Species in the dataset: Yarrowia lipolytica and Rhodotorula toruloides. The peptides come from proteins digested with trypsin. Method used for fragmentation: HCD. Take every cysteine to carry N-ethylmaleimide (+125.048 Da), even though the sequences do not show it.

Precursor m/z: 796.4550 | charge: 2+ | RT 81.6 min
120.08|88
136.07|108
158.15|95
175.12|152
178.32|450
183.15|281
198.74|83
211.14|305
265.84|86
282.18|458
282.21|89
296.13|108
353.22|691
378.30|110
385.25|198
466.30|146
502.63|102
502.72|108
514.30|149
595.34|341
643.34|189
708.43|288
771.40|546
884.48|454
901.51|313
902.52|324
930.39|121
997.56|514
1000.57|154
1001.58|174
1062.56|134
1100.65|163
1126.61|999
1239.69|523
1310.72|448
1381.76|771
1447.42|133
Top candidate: PLAAIELIQEEPIR [firm, 99%]
Theoretical neutral mass: 1590.8981 Da
Bonds covered: 11 of 13
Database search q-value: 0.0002
Measured neutral mass: 1590.895 Da
Assignments: 175.12 y1; 183.15 a2; 211.14 b2; 282.18 b3; 353.22 b4; 385.25 y3; 466.30 b5; 514.30 y4; 595.34 b6; 643.34 y5; 708.43 b7; 771.40 y6; 884.48 y7; 997.56 y8; 1126.61 y9; 1239.69 y10; 1310.72 y11; 1381.76 y12